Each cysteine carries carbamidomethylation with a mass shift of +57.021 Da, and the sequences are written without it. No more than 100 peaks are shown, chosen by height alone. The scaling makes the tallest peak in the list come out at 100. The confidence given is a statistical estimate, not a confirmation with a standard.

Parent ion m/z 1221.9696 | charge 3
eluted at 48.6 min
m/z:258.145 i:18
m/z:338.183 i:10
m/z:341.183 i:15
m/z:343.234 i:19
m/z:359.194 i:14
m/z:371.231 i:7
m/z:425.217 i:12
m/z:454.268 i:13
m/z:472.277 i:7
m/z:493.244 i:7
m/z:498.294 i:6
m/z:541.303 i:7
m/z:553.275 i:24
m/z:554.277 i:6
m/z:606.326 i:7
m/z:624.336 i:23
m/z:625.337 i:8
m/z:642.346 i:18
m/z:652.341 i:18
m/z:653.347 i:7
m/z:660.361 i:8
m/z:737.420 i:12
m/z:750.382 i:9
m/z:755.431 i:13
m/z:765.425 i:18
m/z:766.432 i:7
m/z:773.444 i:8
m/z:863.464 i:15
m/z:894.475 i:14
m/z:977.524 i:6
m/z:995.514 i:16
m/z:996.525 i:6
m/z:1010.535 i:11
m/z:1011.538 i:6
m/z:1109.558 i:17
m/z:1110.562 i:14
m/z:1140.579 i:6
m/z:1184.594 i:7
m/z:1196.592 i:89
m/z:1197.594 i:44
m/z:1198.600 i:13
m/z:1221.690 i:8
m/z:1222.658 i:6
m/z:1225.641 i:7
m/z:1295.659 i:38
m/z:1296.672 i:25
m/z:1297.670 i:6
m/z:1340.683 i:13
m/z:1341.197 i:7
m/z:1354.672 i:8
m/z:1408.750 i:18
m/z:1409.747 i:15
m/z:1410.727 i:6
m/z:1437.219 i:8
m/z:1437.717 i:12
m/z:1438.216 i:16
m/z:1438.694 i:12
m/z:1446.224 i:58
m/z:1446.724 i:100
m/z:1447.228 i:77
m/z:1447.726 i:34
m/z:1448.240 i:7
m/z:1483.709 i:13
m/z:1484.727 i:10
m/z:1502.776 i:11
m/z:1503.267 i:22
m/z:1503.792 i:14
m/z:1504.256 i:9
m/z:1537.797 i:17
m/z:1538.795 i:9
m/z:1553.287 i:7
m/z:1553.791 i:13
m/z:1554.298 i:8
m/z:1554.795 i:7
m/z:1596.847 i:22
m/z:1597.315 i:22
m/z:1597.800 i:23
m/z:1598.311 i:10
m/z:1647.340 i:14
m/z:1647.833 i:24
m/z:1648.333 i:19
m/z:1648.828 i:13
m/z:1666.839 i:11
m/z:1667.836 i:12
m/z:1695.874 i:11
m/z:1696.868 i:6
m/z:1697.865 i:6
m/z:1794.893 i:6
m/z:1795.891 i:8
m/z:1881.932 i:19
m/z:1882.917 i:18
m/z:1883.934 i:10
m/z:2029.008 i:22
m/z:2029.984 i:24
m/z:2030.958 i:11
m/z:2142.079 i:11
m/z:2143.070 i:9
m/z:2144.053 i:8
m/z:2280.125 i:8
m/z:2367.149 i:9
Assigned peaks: b3 (258.145); y2 (338.183); a4 (343.234); int. SGLT (359.194); b4 (371.231); y3 (425.217); b5-H2O (454.268); b5 (472.277); b6-H2O (541.303); y4 (553.275); y4 isotope (554.277); b7-H2O (642.346); y5 (652.341); y5 isotope (653.347); b7 (660.361); b8-H2O (755.431); y6 (765.425); y6 isotope (766.432); b8 (773.444); y7 (894.475); y8-H2O (977.524); y8 (995.514); y8 isotope (996.525); y9 (1109.558); y9 isotope (1110.562); y10 (1196.592); y10 isotope (1197.594); y10 2nd isotope (1198.600); b23-H2O^2+ (1225.641); y11 (1295.659); y11 isotope (1296.672); y11 2nd isotope (1297.670); y12 (1408.750); y12 isotope (1409.747); y25-H2O^2+ (1437.219); y25-H2O^2+ isotope (1437.717); y25-H2O^2+ 2nd isotope (1438.216); y25^2+ (1446.224); y25^2+ isotope (1446.724); y25^2+ 2nd isotope (1447.228); y25^2+ 3rd isotope (1447.726); y26^2+ (1502.776); y26^2+ isotope (1503.267); y13 (1537.797); y13 isotope (1538.795); y27^2+ (1553.287); y27^2+ isotope (1553.791); y27^2+ 2nd isotope (1554.298); y27^2+ 3rd isotope (1554.795); y29^2+ (1647.340); y29^2+ isotope (1647.833); y29^2+ 2nd isotope (1648.333); y29^2+ 3rd isotope (1648.828); y14 (1666.839); y14 isotope (1667.836); y15 (1794.893); y15 isotope (1795.891); y16 (1881.932); y17 (2029.008); y18 (2142.079); y18 isotope (2143.070)
Potential peptides:
1. LSGLTSTLPDTVLSHLFSQEELVSNTELVQSYR | 0.99
Modifications: none
Formula: C161H259N41O56
Monoisotopic mass: 3662.8679 Da
Error: +5.2 ppm
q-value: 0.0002
Neutral mass: 3662.887 Da
Order taken from the database: L1-G3, P9-H15, Y32-R33

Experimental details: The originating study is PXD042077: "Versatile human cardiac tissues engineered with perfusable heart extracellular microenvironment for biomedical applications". Source species: Sus scrofa domesticus. Sample details: material: decellularized heart extracellular matrix hydrogel. The digesting enzyme was trypsin. Instrument: Q Exactive HF; fragmentation: HCD.